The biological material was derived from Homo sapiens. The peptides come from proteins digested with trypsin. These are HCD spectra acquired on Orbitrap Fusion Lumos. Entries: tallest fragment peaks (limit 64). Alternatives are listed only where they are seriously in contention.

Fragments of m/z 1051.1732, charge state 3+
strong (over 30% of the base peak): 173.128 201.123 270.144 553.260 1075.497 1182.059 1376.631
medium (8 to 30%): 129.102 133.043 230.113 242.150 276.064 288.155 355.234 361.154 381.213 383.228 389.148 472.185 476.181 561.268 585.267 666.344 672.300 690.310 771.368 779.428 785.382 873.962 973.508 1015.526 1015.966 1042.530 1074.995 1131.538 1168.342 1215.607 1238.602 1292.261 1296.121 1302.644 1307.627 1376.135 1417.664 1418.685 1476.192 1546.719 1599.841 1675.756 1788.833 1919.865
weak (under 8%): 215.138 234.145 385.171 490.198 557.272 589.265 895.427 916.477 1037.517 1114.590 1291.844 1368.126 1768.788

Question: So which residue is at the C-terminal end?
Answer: Residue: lysine (K).

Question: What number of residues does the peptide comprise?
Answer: Number of residues: 28.

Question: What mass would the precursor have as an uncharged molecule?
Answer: The calculation (m/z − 1.00728) × 3 returns 3150.498 Da.

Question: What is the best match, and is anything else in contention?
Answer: TVSLC[+57.0215]DITITQMLEEDSNQGHLIGDFSK
Confidence: confident, 99%

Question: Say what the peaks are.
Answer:
y1-H2O 129.10
imm C(cam) 133.04
a2 173.13
b2 201.12
int. IT 215.14
int. TQ 230.11
y2 234.15
b3-H2O 270.14
int. C[+57.0215]D 276.06
b3 288.16
int. SLC[+57.0215] 361.15
y3 381.21
b4-H2O 383.23
int. LC[+57.0215]D 389.15
int. SLC[+57.0215]D 476.18
int. C[+57.0215]DIT 490.20
y5 553.26
b5 561.27
y6 666.34
b7-H2O 771.37
y7 779.43
y9 973.51
y18-NH3++ 1015.97
y19++ 1075.00
y19++ isotope 1075.50
y20++ 1131.54
y21++ 1182.06
y11 1215.61
y22++ 1238.60
y23++ 1296.12
y12 1302.64
y24++ 1376.14
y24++ isotope 1376.63
y13 1417.66
y26++ 1476.19
y14 1546.72
y15 1675.76
y16 1788.83
y17 1919.87